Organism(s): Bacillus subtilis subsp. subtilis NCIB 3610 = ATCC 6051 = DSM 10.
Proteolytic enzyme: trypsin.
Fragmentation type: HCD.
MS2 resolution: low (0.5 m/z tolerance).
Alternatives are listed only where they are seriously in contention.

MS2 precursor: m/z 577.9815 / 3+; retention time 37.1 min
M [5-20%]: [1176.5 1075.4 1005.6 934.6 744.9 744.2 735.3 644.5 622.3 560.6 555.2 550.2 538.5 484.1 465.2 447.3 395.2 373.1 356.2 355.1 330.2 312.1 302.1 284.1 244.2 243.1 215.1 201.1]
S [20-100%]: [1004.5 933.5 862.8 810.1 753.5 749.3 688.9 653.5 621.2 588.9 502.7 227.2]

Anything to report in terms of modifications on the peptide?
No modification to report.

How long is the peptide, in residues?
The peptide has 16 residues.

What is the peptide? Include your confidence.
LLEAETAAALKPYADR - 99%

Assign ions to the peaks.
b2+ (227.2), y5-H2O++ (302.1), y8+++ (312.1), b3+ (356.2), y9++ or y14+++ (502.7), y10++ (538.5), y11++ (588.9), y5+ (621.2), y5+ iso1 (622.3), y12-H2O++ (644.5), y12++ (653.5), y13++ (688.9), y6+ (749.3), y14++ (753.5), y15++ (810.1), y8+ (933.5), y8+ iso1 (934.6), y9+ (1004.5), y9+ iso1 (1005.6), y10+ (1075.4), y11+ (1176.5)

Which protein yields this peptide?
Nuclease SbcCD subunit C (sbcC, O06714), residues 280 to 295.

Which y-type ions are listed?
y5, y6, y8, y9, y10, y11, y12, y13, y14 and y15.

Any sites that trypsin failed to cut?
None were missed.

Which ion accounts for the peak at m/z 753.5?
The identity of the m/z 753.5 peak is y14++: the last 14 residues (EAETAAALKPYADR), charge 2+.